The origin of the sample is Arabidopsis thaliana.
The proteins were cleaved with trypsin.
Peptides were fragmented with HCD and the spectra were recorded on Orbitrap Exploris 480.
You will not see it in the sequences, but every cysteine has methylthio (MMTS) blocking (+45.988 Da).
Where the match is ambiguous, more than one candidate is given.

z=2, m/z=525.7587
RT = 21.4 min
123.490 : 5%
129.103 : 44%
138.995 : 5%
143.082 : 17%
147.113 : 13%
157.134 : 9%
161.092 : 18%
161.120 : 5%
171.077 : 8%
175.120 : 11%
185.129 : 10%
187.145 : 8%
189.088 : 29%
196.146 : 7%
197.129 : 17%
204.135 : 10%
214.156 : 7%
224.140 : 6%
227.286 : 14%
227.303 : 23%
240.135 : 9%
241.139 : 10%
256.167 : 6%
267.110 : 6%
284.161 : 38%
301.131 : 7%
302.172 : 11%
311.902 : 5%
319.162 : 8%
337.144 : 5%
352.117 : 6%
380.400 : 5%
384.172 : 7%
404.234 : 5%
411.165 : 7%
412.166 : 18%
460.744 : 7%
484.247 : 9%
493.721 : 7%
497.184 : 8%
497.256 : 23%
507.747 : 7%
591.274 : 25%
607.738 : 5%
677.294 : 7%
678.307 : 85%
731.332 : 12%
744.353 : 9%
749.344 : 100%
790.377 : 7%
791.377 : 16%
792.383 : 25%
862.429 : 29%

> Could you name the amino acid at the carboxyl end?
Lysine, written K.

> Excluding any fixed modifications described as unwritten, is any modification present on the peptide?
No reportable modification.

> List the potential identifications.
1) STIASGSQDGK	very strong, 99%

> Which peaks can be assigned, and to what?
y(1)-H2O 129.103; y(1) 147.113; int IA-CO 157.134; a(2) 161.092; b(2)-H2O 171.077; int IA 185.129; b(2) 189.088; y(2) 204.135; b(3)-H2O 284.161; b(3) 302.172; y(3) 319.162; y(6) 591.274; y(7) 678.307; y(8)-H2O 731.332; y(8) 749.344; y(9) 862.429

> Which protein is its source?
Protein transport protein SEC13 homolog B (SEC13B, O64740), residues 227 to 237.

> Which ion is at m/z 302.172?
Ion: b(3). m/z: 302.172. Corresponds to the first 3 residues (STI), charge 1+.

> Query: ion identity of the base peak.
The signal at m/z 749.344 corresponds to y(8), namely the last 8 residues (ASGSQDGK), charge 1+.